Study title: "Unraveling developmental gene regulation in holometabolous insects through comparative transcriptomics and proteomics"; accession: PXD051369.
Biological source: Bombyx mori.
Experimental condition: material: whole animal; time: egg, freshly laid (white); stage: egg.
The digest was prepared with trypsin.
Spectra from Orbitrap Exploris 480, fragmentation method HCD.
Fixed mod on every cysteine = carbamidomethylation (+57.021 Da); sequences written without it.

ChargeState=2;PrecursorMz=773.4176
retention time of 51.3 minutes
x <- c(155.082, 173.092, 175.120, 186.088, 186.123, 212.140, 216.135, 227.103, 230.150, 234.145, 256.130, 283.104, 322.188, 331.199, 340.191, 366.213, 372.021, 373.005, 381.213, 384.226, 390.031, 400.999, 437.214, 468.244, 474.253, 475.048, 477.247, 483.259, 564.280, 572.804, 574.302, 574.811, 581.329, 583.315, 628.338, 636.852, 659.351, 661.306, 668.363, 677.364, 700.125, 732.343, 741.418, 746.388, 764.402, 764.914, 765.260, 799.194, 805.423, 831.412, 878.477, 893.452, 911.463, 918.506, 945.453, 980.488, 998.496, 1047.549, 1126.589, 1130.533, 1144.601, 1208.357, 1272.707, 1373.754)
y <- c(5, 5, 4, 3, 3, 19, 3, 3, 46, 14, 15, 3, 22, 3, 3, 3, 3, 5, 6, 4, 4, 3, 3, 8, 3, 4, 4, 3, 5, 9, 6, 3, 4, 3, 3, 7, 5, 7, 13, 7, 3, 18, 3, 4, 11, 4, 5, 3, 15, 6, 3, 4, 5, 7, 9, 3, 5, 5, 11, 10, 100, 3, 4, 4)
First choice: ATTKPEIHSLSFSK
Confidence: firm, 99%
Modified residues: none | Precursor error: +0.5 ppm | Backbone bonds with an ion: 11 of 13 | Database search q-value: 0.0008 | Precursor neutral mass: 1544.821 Da | Order not fixed by the main ion series: A1-T2, S13-K14
Fragment assignments:
155.082  b2-H2O
173.092  b2
212.140  int TK-H2O
216.135  y2-H2O
227.103  int PE
230.150  int TK
234.145  y2
256.130  b3-H2O
331.199  int TTK
381.213  y3
384.226  b4-H2O
468.244  y4
474.253  b9-H2O(2+)
477.247  int PEIH
483.259  b9(2+)
564.280  int PEIHS
572.804  y10(2+)
581.329  y5
583.315  b11(2+)
628.338  b6
636.852  y11(2+)
668.363  y6
677.364  int PEIHSL
741.418  b7
764.914  parent-NH3(2+)
805.423  y7
878.477  b8
918.506  y8
1047.549  y9
1126.589  y10-H2O
1144.601  y10
1272.707  y11
1373.754  y12